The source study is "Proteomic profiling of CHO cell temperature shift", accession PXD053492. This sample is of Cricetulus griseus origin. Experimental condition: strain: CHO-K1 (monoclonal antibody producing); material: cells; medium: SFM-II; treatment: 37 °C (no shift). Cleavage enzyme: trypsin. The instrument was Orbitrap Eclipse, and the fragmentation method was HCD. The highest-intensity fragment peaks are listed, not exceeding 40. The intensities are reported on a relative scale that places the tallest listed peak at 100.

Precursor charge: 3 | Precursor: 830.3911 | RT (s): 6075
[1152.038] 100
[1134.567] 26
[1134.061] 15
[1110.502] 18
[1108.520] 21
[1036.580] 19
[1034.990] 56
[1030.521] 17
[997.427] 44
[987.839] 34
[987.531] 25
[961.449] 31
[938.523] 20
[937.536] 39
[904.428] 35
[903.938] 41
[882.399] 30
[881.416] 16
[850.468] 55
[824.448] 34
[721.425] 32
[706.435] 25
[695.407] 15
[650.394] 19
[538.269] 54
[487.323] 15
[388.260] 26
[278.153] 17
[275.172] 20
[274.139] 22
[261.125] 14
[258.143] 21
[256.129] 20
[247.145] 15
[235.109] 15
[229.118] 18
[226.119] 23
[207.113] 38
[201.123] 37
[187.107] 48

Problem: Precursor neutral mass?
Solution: Take the m/z, subtract 1.00728, multiply what remains by 3, and you get 2488.151 Da.

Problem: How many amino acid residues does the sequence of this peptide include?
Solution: The peptide is 21 residues long.

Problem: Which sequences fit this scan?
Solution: {"SVSFFDLRDPSQIDTNEPYMK": "almost certain"}

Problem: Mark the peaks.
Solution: 187.107 b2; 201.123 int DL-CO; 207.113 int SF-CO; 229.118 int DL; 235.109 int SF; 256.129 b3-H2O; 261.125 y2-NH3; 274.139 b3; 278.153 y2; 538.269 y4; 882.399 y7; 903.938 y15++; 961.449 y16++; 997.427 y8; 1034.990 y17++; 1108.520 y18++; 1152.038 y19++

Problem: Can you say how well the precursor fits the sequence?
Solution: Theoretical m/z 830.3933; mass error -2.6 ppm.

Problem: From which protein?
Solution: Eukaryotic translation initiation factor 3 subunit I (Eif3i, A0A8C2MPX7), residues 130 to 150.

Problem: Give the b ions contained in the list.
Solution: b2 and b3.